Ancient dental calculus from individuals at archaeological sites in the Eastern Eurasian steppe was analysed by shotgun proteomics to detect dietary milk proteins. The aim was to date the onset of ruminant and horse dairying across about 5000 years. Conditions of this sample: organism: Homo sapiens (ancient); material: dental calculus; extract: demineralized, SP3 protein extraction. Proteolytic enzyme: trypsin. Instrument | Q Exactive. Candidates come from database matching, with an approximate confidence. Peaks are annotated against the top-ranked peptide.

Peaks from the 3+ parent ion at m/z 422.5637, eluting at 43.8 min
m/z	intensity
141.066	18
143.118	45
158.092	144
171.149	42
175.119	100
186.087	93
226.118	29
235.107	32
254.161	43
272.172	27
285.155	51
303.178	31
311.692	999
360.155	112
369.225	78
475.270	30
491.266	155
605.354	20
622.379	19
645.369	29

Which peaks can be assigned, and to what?
y1 at 175.12; y2 at 272.17; y3 at 369.23; y5 at 622.38; y5^2 at 311.69; y8^2 at 491.27; b2 at 186.09; b3 at 285.16; y2-H2O at 254.16; y5-NH3 at 605.35; y5-NH3^2 at 303.18; a2 at 158.09; int(PFD) at 360.16

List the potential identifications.
NAVPFDPRPPR
Confidence in the match: 0.99
Lower-ranked matches: none